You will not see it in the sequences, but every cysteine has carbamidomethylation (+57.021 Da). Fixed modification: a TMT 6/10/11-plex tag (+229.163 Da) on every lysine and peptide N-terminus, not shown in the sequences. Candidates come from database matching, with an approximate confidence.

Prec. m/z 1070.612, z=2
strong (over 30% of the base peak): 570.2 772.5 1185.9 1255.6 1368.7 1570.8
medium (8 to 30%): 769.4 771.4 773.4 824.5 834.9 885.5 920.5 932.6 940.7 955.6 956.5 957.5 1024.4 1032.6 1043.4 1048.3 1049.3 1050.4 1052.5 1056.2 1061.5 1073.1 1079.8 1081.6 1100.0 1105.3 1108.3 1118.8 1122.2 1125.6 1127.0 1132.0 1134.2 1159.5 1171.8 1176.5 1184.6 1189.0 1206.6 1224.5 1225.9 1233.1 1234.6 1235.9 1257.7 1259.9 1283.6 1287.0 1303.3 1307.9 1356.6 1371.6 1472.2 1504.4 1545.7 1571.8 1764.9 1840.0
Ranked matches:
1. APGDQAWTQALPSVIK (99%)
Formula: C92[13C]8H160N22[15N]2O27 | Calculated mass: 2139.2094 Da | Bonds covered: 8 of 15 | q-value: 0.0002 | Protein match: D-glutamate cyclase, mitochondrial (DGLUCY, Q7Z3D6) | Protein's organism: Homo sapiens | Residues whose order the peaks leave open: P2-D4, Q5-A6, T8-Q9, P12-I15
What each peak is: 570.2 b(4), 769.4 b(6), 772.5 y(5), 773.4 y(5) 13C, 885.5 y(6), 920.5 y(15)++, 955.6 b(7), 1061.5 precursor-H2O++, 1184.6 b(9), 1185.9 y(9), 1255.6 b(10), 1368.7 b(11), 1371.6 y(10), 1570.8 y(12), 1571.8 y(12) 13C, 1764.9 b(15), 1840.0 y(15)

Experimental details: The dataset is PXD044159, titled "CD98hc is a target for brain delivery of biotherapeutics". Organism of origin: Homo sapiens. The protease here was trypsin. MS instrument: Orbitrap Fusion | fragmentation: CID. MS2 resolution: low (0.5 m/z tolerance).